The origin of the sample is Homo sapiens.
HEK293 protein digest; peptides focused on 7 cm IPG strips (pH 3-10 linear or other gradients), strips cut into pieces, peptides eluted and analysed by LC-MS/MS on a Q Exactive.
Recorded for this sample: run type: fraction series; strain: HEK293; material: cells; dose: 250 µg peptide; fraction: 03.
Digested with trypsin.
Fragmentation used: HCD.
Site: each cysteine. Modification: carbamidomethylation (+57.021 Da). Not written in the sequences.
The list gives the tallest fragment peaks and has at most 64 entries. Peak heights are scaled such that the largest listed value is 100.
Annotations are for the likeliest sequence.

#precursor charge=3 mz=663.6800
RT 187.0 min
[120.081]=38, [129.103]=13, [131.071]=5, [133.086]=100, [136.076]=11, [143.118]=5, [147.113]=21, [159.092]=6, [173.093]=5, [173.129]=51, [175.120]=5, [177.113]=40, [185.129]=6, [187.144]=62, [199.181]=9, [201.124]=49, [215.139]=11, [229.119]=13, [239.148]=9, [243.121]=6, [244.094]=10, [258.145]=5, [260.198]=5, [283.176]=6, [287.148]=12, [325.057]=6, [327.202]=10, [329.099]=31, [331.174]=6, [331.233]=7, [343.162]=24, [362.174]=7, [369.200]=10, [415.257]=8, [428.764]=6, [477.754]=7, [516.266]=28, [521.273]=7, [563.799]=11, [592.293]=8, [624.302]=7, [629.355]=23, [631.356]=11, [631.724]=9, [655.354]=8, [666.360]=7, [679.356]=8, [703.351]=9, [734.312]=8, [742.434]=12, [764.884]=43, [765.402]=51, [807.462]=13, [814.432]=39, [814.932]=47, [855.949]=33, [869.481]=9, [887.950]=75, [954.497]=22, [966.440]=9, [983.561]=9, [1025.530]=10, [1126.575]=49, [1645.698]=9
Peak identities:
ion	m/z
y1 +R	175.12
y3 +GH	369.20
y4 +F	516.27
y5 +L	629.36
y6 +I	742.43
y13^2	764.88
y14^2 +V	814.43
y15^2 +M(+15.99)	887.95
b2 +TL	215.14
b3 +M(+15.99)	362.17
b11^2	624.30
y15-64^2	855.95
a2	187.14
imm F	120.08
y14^2 iso1	814.93
First choice: TLM(+15.99)VGDRLETDILFGHR - almost certain
Precursor mass error: +1.6 ppm